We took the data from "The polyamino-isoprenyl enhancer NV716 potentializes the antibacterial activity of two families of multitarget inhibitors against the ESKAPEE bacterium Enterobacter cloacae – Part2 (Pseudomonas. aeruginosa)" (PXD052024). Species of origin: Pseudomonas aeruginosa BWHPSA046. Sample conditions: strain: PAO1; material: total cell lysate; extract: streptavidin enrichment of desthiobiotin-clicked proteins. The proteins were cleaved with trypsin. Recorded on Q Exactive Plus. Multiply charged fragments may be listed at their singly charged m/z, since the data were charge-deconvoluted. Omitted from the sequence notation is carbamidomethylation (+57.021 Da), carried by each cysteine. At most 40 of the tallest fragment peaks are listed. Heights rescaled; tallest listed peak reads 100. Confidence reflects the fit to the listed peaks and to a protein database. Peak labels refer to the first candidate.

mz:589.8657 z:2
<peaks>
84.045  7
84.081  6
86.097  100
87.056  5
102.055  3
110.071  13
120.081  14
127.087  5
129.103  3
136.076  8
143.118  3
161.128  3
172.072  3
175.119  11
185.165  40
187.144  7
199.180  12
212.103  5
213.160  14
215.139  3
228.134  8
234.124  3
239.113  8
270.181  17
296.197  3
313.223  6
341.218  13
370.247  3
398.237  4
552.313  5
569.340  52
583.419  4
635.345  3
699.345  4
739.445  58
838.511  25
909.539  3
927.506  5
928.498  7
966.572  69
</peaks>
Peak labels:
  175.119 y1
  569.340 y5
  739.445 y7
  838.511 y8
  966.572 y10
  213.160 b2
  270.181 b3
  341.218 b4
  552.313 y5-NH3
  185.165 a2
  313.223 a4
  228.134 internal VGA
  86.097 imm. L/I
Best hit: LVGAVGLPSPLR
Confidence in the match: near certain, 99%
Mods: none; Elemental formula: C54H95N15O14; Theoretical neutral mass: 1177.7183 Da; Matched intensity: 74%; Bonds covered: 6 of 11; Precursor neutral mass: 1177.717 Da; Residues whose order the peaks leave open: L1-V2, G6-L7, P8-L11